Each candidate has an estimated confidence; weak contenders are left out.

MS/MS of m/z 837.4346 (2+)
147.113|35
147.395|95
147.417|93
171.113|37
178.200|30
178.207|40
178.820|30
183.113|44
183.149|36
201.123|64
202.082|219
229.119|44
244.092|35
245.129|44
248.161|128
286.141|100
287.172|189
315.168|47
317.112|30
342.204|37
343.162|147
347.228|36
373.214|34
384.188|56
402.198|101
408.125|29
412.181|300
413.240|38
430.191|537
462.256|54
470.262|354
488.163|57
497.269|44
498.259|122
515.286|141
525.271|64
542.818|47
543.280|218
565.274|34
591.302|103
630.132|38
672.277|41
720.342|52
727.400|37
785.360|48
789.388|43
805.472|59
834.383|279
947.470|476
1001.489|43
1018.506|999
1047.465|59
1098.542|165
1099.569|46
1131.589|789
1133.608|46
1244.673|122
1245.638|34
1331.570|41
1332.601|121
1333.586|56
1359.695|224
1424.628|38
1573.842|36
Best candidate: SGGLDILALNEEDVTK (prob. 0.99)
Modified residues: none
Chemical formula: C71H120N18O28
Calculated mass: 1672.8519 Da
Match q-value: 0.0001
Precursor neutral mass: 1672.855 Da
Residues the ladder does not order: S1-G3
Peak identities: 147.113 y1+, 171.113 GL internal, 183.113 VT-H2O internal, 201.123 VT internal, 202.082 b3+, 229.119 LD internal, 244.092 NE internal, 248.161 y2+, 286.141 GLD internal, 287.172 a4+, 315.168 b4+, 342.204 LDI internal, 343.162 GGLD internal, 347.228 y3+, 402.198 a5+, 412.181 b5-H2O+, 413.240 DILA internal, 430.191 b5+, 462.256 y4+, 488.163 NEED internal, 515.286 a6+, 525.271 b6-H2O+, 543.280 b6+, 591.302 y5+, 720.342 y6+, 727.400 b8+, 834.383 y7+, 947.470 y8+, 1001.489 y9-NH3+, 1018.506 y9+, 1131.589 y10+, 1244.673 y11+, 1359.695 y12+

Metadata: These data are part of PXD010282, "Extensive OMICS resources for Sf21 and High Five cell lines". The study's record names Spodoptera frugiperda and Trichoplusia ni. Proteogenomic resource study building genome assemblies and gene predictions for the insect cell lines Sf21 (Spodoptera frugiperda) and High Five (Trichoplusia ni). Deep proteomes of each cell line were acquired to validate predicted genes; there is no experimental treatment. Sample details: strain: High Five; material: cells; extract: tryptic peptides, high pH reversed-phase prefractionated; method: MaxQuant Andromeda peak list, HCD FTMS. The proteins underwent trypsin digestion. Fragment m/z values are singly charged equivalents where a charge could be assigned, and as recorded otherwise.